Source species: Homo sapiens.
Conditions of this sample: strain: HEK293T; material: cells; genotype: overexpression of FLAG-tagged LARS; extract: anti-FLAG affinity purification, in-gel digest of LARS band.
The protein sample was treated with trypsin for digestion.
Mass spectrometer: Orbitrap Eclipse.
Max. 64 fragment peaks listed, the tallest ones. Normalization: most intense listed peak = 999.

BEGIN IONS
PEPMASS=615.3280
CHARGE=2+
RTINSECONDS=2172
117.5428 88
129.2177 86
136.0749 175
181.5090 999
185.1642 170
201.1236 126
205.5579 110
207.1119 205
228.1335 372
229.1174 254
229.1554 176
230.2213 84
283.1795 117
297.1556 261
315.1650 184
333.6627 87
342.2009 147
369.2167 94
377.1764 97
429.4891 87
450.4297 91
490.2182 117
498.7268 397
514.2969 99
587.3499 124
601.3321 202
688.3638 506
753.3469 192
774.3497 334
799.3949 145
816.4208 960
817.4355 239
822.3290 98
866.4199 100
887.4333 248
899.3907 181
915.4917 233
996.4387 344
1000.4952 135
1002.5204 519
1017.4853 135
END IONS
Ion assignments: 229.1554 -> y2, 514.2969 -> y4, 601.3321 -> y5, 688.3638 -> y6, 816.4208 -> y7, 915.4917 -> y8, 1002.5204 -> y9, 228.1335 -> b2, 315.1650 -> b3, 799.3949 -> y7-NH3, 297.1556 -> b3-H2O
Peptide call: LNSVQSSERPL [99%]
Precursor error: +0.2 ppm | Share of listed intensity explained: 39% | Cleavages seen: 7 of 10 | Species: Homo sapiens | Order taken from the database: L1-N2, E8-R9, P10-L11